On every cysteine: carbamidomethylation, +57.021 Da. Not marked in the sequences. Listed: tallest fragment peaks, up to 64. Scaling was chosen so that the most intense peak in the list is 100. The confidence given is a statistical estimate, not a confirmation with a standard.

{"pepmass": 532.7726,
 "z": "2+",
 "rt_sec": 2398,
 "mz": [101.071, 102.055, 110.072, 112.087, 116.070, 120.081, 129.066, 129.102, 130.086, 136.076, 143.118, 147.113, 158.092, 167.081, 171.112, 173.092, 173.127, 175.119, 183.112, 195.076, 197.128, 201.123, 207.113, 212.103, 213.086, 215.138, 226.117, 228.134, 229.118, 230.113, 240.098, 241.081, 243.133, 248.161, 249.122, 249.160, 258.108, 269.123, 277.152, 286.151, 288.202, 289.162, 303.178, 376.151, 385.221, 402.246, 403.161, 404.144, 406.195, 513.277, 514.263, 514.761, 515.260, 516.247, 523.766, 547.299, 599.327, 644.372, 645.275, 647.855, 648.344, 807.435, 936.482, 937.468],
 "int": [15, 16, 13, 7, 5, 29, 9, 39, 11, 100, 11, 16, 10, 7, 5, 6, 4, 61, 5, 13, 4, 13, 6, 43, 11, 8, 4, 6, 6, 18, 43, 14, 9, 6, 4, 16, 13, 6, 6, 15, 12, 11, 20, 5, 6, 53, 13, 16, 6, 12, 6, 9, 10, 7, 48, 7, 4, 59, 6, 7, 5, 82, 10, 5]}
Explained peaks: y1 +R 175.119, y2 +Q 303.178, y3 +V 402.246, y5 +LE 644.372, y6 +Y 807.435, y7 +E 936.482, b2 +QE 258.108, y1-NH3 158.092, y2-NH3 286.151, y3-NH3 385.221, y4-H2O 513.277, y4-NH3 514.263, b2-H2O 240.098, b2-NH3 241.081, b3-H2O 403.161, b3-NH3 404.144, b4-H2O 516.247, a1 101.071, a2 230.113, precursor-H2O^2 523.766, internal-EV-CO 201.123, internal-LE-CO 215.138, internal-VQ 228.134, internal-EV 229.118, internal-LE 243.133, internal-YL-CO 249.160, internal-YL 277.152, internal-EYL 406.195, imm E 102.055, imm R-NH3 112.087, imm Y 136.076
Sequences that fit: {"QEYLEVQR": "99%"}
Modifications: none; Error: +0.8 ppm; Matched intensity: 68%; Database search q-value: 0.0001; Source protein: Hepatocyte growth factor-regulated tyrosine kinase substrate (HGS, O14964); Measured neutral mass: 1063.531 Da

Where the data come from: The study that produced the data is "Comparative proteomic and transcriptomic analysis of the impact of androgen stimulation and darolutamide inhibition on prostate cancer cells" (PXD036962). Organism: Homo sapiens. Experimental condition: strain: VCaP; material: prostate cancer cell line. Proteolysis: trypsin. Note that the data were acquired on Q Exactive Plus with HCD fragmentation.